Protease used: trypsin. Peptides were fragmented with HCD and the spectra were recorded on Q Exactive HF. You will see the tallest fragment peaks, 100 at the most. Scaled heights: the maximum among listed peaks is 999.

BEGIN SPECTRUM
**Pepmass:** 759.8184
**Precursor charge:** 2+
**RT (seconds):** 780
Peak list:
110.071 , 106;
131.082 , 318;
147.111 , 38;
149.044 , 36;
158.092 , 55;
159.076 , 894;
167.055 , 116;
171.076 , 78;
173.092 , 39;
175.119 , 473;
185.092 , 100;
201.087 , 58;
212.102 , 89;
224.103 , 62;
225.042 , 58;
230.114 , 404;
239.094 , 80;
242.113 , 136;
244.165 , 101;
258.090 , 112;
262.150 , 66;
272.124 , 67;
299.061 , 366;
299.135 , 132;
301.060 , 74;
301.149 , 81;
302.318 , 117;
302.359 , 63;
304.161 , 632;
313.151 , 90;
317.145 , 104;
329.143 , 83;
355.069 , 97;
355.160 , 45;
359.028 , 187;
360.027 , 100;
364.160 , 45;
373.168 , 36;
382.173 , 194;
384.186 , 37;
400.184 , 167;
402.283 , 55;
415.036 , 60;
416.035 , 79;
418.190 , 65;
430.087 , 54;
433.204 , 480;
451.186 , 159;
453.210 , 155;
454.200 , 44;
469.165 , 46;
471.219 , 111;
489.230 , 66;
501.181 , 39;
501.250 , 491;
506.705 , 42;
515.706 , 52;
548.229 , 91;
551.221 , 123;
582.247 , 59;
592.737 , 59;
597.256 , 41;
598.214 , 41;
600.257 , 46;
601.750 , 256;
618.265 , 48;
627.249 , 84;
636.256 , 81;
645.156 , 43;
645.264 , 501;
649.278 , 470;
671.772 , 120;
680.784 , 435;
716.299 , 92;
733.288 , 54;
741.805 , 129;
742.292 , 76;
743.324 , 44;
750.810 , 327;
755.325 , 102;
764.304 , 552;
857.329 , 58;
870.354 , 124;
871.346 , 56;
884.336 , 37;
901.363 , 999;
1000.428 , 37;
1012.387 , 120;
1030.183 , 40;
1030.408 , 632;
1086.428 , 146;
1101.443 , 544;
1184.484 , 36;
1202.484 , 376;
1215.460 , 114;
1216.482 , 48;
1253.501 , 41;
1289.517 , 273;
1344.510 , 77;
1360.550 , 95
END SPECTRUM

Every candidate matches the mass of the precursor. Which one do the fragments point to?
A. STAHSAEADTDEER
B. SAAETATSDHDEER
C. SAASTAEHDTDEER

(C)
Matched b and y fragment ions: 12 for A, 14 for B and 30 for C.

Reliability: 0.99
Labelled peaks:
110.071 immonium H
131.082 a2
158.092 y1-NH3
159.076 b2
173.092 internal TA
175.119 y1
201.087 internal AE
212.102 b3-H2O
230.114 b3
299.135 b4-H2O
304.161 y2
317.145 b4
400.184 b5-H2O
418.190 b5
433.204 y3
451.186 y7²⁺
469.165 internal HDTD
471.219 b6-H2O
489.230 b6
506.705 y8-H2O²⁺
515.706 y8²⁺
548.229 y4
551.221 y9²⁺
592.737 y10-H2O²⁺
600.257 b7-H2O
601.750 y10²⁺
618.265 b7
636.256 y11-H2O²⁺
645.264 y11²⁺
649.278 y5
671.772 y12-H2O²⁺
680.784 y12²⁺
716.299 y13²⁺
750.810 p-H2O²⁺
755.325 b8
764.304 y6
870.354 b9
884.336 y7-NH3
901.363 y7
1012.387 y8-H2O
1030.408 y8
1086.428 b11
1101.443 y9
1184.484 y10-H2O
1202.484 y10
1215.460 b12
1289.517 y11
1344.510 b13
1360.550 y12